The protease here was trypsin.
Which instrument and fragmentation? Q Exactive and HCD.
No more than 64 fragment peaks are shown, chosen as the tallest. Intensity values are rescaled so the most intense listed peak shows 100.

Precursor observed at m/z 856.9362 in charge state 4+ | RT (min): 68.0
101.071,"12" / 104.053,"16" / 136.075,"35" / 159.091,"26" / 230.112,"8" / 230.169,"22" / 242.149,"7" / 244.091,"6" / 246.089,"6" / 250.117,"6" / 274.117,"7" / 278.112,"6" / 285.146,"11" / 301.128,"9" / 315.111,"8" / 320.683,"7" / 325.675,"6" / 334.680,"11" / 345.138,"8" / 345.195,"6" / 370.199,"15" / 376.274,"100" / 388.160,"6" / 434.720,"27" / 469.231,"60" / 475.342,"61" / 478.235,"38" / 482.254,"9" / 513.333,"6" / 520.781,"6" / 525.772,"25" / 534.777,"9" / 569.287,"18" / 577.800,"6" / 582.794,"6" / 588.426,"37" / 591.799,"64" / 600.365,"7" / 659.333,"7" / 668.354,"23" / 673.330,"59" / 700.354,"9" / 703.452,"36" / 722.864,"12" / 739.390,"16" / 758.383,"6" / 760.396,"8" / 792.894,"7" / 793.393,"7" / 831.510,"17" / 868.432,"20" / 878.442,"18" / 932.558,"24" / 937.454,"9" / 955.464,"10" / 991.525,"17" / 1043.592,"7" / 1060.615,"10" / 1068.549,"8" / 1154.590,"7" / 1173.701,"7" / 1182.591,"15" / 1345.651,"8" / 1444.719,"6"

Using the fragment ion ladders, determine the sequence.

Precursor record: m/z 856.9362 | charge 4+ | neutral mass 3423.716 Da.

Here is the y series, read from the C-terminus and starting from water plus a proton (19.018):
y1 376.274: +357.256 = K(+229.16)
y2 475.342: +99.068 = V
y3 588.426: +113.084 = L/I
y4 703.452: +115.026 = D
y5 831.510: +128.058 = Q
y6 932.558: +101.048 = T
y7 1060.615: +128.057 = Q
y8 1173.701: +113.086 = L/I
Subtracting the last y ion from MH+: 2251.02 = unidentified residues

The b ladder begins at 1.007 (a proton) and is read from the N-terminus:
b1 345.195: +344.188 = D with the terminal +229.16
b2 482.254: +137.059 = H
b3 569.287: +87.033 = S
b4 668.354: +99.067 = V
b5 739.390: +71.036 = A
b6 868.432: +129.042 = E
b7 955.464: +87.032 = S
b8 1068.549: +113.085 = L/I
b9 1182.591: +114.042 = N
b10 1345.651: +163.060 = Y
b11 1444.719: +99.068 = V

From b 1444.719, y 1173.701 and the neutral mass: 807.31 = unidentified residues

Partial sequence: [TMT6plex]-DHSVAESLNYV[807.31 Da]LQTQDLVK[TMT6plex]. L = Leu or Ile.

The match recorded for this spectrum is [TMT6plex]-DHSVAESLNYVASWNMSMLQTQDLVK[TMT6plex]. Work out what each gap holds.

ASWNMSM accounts for the 807.31 gap (calc. 807.304).
The whole peptide comes to 3423.721 Da, against 3423.716 measured.

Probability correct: 0.99
Peak annotations:
101.071 → imm. Q
104.053 → imm. M
136.075 → imm. Y
159.091 → imm. W
230.112 → int. QT
230.169 → tag ion
242.149 → int. LQ
244.091 → int. QD
246.089 → int. NM
250.117 → int. NY-28
274.117 → int. SW
278.112 → int. NY
285.146 → b3(2+)
301.128 → int. WN
325.675 → b4-18(2+)
334.680 → b4(2+)
345.138 → int. TQD
345.195 → b1
370.199 → b5(2+)
376.274 → y1
388.160 → int. SWN
434.720 → b6(2+)
469.231 → b7-18(2+)
475.342 → y2
478.235 → b7(2+)
482.254 → b2
525.772 → b8-18(2+)
534.777 → b8(2+)
569.287 → b3
582.794 → b9-18(2+)
588.426 → y3
591.799 → b9(2+)
668.354 → b4
673.330 → b10(2+)
703.452 → y4
722.864 → b11(2+)
739.390 → b5
758.383 → b12(2+)
792.894 → b13-18(2+)
793.393 → b13-18(2+) 13C
831.510 → y5
868.432 → b6
932.558 → y6
937.454 → b7-18
955.464 → b7
1043.592 → y7-17
1060.615 → y7
1068.549 → b8
1154.590 → a9
1173.701 → y8
1182.591 → b9
1345.651 → b10
1444.719 → b11